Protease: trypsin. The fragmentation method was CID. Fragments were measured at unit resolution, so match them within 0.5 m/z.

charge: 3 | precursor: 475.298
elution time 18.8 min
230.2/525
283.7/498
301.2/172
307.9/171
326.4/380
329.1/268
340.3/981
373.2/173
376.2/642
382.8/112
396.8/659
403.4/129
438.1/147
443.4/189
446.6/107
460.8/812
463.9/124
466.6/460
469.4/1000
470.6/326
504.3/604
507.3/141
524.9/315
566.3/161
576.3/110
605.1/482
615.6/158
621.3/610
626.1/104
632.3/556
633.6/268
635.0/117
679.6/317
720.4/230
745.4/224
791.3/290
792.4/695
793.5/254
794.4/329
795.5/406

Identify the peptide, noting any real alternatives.
[TMT6plex]-AHQILQQK[TMT6plex]
Match confidence: very high, 99%
Other possibilities: -

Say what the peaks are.
469.4  prec-H2O+++
340.3  b4++
460.8  b6++
792.4  b5
396.8  b5++
376.2  y1
504.3  y2
632.3  y3
283.7  b3++
524.9  b7++
793.5  b5 isotope
745.4  y4
373.2  y4++
301.2  b1
566.3  b3
438.1  b2

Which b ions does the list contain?
b1, b2, b3, b4, b5, b6 and b7.

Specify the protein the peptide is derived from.
1-phosphatidylinositol 4,5-bisphosphate phosphodiesterase eta-2 (PLCH2, O75038, Homo sapiens), residues 659 to 666 (not unique: other genes encoding it, 1).